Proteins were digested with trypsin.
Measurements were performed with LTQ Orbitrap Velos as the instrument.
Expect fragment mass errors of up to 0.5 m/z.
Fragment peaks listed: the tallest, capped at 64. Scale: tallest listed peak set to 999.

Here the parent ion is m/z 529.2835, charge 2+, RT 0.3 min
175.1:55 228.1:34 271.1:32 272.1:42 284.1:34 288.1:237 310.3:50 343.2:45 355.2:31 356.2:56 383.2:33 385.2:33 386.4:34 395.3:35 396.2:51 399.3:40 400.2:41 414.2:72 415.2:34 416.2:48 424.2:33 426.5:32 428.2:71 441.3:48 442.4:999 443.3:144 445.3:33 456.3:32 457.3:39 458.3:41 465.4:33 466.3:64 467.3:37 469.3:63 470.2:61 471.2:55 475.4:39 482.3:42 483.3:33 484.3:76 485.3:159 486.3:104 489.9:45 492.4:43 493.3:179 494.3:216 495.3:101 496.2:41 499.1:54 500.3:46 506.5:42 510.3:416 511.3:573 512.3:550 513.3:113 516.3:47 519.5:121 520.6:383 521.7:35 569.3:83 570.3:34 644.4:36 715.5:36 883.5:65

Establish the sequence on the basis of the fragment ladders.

The precursor ion at m/z 529.2835 carries charge 2+, so its neutral mass is 1056.552 Da.

Beginning at water plus a proton (19.018), read the y ions from the C-terminus:
y(n) 445.3: +426.3 = a gap, not read here
y(n) 516.3: +71.0 = A
y(n) 644.4: +128.1 = K/Q
y(n) 715.5: +71.1 = A
Remaining mass between the last y ion and MH+: 342.1 = possibly R + W (order not shown)

b ladder (N-terminus first), start = proton (1.007):
b2 175.1: +174.1 = a gap consistent with S + S
b3 272.1: +97.0 = P
b4 343.2: +71.1 = A
b5 414.2: +71.0 = A

That gives <174.1>PAA(K/Q)A<426.3>; these steps do not settle the rest.

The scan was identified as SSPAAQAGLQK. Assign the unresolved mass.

The gap of 174.1 is SS, calculated 174.064.
The gap of 426.3 is GLQK, calculated 426.259.
The whole peptide comes to 1056.556 Da, against 1056.552 measured.

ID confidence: confident, 99%
Annotation:
175.1,b2
272.1,b3
343.2,b4
396.2,b5-H2O
414.2,b5
442.4,y9(2+)
445.3,y4
516.3,y5
520.6,precursor-H2O(2+)
644.4,y6
715.5,y7